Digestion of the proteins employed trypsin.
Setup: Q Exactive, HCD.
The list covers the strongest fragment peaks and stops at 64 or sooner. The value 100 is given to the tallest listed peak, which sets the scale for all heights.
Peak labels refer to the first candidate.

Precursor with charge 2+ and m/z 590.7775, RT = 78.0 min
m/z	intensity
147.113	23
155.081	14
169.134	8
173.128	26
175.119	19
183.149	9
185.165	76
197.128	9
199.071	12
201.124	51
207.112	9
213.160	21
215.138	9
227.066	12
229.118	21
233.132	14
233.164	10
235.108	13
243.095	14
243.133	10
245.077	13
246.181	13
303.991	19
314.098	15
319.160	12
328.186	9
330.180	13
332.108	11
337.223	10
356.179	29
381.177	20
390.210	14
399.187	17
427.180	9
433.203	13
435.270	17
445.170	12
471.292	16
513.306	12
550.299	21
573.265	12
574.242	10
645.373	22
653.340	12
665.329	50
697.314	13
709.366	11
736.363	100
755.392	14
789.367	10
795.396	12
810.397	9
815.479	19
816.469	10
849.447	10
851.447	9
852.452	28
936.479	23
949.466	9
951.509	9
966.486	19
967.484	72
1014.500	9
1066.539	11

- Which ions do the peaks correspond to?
  y1 +R	175.12
y3 +LF	435.27
y4 +D	550.30
y5 +D	665.33
y6 +A	736.36
y7 +L	849.45
y8 +S	936.48
b2 +ED	245.08
b3 +S	332.11
b2-H2O	227.07
b3-H2O	314.10
b4-H2O	427.18

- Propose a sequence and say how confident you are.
  EDSLADDLFR 0.99

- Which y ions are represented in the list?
  y1, y3, y4, y5, y6, y7 and y8.

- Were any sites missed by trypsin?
  It has none.

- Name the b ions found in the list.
  b2 and b3.

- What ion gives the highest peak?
  The peak at m/z 736.363 belongs to y6, i.e. the last 6 residues (ADDLFR), charge 1+.